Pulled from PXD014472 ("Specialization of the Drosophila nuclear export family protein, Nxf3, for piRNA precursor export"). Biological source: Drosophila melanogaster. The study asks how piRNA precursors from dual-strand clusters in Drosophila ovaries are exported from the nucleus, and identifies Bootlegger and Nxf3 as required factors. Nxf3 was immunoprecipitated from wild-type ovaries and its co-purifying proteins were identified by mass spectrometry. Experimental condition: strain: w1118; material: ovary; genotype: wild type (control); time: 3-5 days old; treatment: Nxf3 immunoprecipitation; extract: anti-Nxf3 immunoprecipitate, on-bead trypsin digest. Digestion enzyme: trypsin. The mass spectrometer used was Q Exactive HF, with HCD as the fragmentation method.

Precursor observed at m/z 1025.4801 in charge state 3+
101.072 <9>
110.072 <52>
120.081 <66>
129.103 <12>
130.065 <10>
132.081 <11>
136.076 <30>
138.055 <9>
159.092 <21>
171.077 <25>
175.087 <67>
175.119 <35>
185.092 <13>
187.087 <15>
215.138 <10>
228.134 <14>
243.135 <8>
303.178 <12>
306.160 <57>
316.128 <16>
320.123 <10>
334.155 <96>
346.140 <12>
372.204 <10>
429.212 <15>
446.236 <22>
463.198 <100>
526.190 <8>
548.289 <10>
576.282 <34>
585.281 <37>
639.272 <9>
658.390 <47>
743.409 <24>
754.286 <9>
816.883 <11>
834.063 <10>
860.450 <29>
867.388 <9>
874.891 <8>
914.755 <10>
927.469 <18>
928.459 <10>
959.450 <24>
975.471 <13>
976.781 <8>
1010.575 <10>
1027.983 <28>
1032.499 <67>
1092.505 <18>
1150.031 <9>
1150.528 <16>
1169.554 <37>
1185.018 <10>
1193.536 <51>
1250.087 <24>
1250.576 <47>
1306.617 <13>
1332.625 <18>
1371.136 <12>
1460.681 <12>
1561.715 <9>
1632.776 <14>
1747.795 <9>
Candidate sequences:
- FWEIISDEHGIDATGAYHGDSDLQLER: firm, 99%
Modified residues: none | Calculated mass: 3073.4054 Da | Precursor error: +4.3 ppm | Backbone bonds with an ion: 19 of 26 | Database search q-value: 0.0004
Fragment annotation: 101.072 = Q immonium, 110.072 = H immonium, 120.081 = F immonium, 136.076 = Y immonium, 159.092 = W immonium, 175.119 = y1, 215.138 = internal EI-CO, 243.135 = internal EI, 306.160 = a2, 316.128 = internal WE, 334.155 = b2, 429.212 = internal WEI, 463.198 = b3, 548.289 = a4, 576.282 = b4, 585.281 = y10²⁺, 658.390 = y5, 816.883 = y15²⁺, 860.450 = y7, 959.450 = y18²⁺, 975.471 = y8, 1027.983 = y19²⁺, 1032.499 = y9, 1092.505 = y20²⁺, 1150.031 = y21²⁺, 1150.528 = y21²⁺ M+1, 1169.554 = y10, 1185.018 = y22-NH3²⁺, 1193.536 = y22²⁺, 1250.087 = y23²⁺, 1306.617 = y24²⁺, 1332.625 = y11, 1371.136 = y25²⁺, 1460.681 = y13, 1561.715 = y14, 1632.776 = y15, 1747.795 = y16